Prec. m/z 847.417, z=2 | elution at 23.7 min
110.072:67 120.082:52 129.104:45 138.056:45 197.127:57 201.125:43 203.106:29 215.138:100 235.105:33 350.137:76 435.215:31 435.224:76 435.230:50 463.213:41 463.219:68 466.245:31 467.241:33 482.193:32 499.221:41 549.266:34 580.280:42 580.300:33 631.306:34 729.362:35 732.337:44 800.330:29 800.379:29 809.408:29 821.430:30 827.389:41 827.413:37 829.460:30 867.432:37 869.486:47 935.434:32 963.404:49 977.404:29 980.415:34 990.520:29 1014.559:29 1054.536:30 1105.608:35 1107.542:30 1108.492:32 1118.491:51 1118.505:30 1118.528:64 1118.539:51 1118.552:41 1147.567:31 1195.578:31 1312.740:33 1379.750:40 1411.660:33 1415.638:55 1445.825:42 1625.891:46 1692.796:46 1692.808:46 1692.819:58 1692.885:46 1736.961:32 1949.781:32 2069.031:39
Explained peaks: 499.221 [y4]; 827.389 [y8]; 1118.528 [y10 +YQ]; 201.125 [b2 +IS]; 463.219 [b4 +DF]; 867.432 [b7 +IYQ]; 1195.578 [b11]; 482.193 [y4-NH3]; 435.224 [a4]; 110.072 [immonium H]; 120.082 [immonium F]
Best hit: ISDFIYQGASLHNQT 90%
Mods: none
Theoretical neutral mass: 1692.8107 Da
Bond coverage: 5 of 14
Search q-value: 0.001
Species: Homo sapiens

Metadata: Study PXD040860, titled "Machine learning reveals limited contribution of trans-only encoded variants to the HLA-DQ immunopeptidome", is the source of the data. Sample species: Homo sapiens. The sample: run type: fraction series; strain: IHW09043; material: HLA-homozygous B lymphoblastoid cells; medium: RPMI with 15% fetal bovine serum and sodium pyruvate; extract: HLA-DQ-bound peptides (SPVL3 antibody affinity eluate); fraction: RP-HPLC fraction 21. Sample preparation did not include digestion with a protease. Spectrometer: TripleTOF 5600.